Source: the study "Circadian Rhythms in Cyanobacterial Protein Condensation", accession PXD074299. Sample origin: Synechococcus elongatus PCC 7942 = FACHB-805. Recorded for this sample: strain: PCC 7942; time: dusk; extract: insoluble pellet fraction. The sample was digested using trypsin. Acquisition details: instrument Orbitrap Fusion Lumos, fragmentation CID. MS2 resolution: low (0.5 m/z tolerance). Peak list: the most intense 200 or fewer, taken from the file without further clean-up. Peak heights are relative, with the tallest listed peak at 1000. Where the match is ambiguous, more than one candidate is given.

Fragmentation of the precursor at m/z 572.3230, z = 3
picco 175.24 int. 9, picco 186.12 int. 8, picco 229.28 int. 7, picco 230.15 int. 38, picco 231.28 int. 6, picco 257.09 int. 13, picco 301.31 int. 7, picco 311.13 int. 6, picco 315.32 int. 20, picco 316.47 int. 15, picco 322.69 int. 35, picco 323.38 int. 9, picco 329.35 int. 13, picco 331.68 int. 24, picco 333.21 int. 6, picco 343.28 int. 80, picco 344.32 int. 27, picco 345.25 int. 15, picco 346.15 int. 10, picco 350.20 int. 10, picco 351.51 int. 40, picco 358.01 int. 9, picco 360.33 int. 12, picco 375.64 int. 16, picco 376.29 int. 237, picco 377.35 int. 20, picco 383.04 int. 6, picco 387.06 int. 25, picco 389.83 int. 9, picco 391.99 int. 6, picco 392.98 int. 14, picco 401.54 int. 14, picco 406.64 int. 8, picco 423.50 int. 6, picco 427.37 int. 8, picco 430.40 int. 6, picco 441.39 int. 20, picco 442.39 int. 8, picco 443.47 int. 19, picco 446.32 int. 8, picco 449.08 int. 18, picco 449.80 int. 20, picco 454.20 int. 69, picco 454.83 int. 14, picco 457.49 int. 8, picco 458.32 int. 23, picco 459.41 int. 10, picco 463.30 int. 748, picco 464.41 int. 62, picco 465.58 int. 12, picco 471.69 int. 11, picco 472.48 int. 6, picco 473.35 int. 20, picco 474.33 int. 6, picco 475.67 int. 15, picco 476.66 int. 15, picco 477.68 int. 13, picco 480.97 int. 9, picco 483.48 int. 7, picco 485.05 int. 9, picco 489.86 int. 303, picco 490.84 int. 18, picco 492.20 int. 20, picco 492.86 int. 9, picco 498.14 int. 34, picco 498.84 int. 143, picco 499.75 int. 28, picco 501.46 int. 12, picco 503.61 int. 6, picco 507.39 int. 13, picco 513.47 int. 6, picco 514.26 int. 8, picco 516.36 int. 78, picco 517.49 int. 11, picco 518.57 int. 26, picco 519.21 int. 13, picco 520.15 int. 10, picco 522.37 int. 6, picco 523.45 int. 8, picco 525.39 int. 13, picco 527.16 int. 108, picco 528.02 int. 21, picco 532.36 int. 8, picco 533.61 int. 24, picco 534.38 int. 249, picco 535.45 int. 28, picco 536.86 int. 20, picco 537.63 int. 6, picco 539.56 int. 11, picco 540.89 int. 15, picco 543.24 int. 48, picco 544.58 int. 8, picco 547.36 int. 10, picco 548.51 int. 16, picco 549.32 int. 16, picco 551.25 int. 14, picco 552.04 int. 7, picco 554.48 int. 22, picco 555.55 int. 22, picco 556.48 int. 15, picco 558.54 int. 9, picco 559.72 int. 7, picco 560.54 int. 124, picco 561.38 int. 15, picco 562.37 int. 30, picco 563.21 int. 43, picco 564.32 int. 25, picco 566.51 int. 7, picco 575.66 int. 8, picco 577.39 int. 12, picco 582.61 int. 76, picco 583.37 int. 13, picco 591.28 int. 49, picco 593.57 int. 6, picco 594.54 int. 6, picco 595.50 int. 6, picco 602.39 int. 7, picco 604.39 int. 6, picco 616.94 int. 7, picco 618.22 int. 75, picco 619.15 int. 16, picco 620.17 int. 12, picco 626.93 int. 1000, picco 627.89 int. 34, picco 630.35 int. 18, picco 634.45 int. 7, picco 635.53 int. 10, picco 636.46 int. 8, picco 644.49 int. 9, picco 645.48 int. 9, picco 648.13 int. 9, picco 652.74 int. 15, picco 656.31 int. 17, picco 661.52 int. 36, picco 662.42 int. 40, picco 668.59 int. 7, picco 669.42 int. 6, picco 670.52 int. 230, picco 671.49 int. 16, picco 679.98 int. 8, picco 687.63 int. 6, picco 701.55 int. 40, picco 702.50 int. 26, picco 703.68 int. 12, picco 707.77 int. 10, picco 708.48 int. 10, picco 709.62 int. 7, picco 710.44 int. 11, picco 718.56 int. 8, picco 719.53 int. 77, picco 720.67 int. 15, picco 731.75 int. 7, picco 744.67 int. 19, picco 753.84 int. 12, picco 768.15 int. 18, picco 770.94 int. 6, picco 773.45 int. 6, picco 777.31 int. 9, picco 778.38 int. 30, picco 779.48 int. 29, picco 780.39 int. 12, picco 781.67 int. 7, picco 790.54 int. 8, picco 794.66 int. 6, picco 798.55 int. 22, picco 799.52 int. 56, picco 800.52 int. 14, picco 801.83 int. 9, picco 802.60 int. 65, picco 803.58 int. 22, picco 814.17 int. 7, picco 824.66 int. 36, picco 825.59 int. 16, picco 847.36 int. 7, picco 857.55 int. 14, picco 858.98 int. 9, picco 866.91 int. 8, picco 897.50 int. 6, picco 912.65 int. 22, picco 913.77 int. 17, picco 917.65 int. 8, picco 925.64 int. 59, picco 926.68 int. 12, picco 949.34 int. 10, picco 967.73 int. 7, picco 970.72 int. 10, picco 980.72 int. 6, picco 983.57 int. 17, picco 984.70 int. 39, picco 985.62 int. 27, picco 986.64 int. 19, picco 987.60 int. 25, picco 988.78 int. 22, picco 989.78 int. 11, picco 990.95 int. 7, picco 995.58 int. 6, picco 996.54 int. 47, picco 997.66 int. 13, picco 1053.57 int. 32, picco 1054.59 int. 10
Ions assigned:
y1 +K(+229.16)	376.29
y2 +S	463.30
y3 +A	534.38
y4 +Q	662.42
y5 +G	719.53
b6	925.64
b7 +A	996.54
b7²⁺	498.84
b8 +G	1053.57
b8²⁺	527.16
b9²⁺ +Q	591.28
b10²⁺ +A	626.93
b11²⁺ +S	670.52
y3-H2O	516.36
y8-H2O	987.60
b7-H2O²⁺	489.86
y1 iso1	377.35
y3-H2O iso1	517.49
y5 iso1	720.67
b6 iso1	926.68
b7 iso1	997.66
b8 iso1	1054.59
Top candidate: (+229.16)-YVAFNTAGQASK(+229.16) (high, 99%)
Modified residues: a TMT 6/10/11-plex tag on the N-terminus and a TMT 6/10/11-plex tag on K12
Elemental formula: C72[13C]8H125N17[15N]2O22
Monoisotopic mass: 1713.9456 Da
Error: +0.9 ppm
Explained intensity: 54%
Cleavages seen: 6 of 11
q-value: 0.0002
Measured neutral mass: 1713.947 Da
Residues the ladder does not order: Y1-T6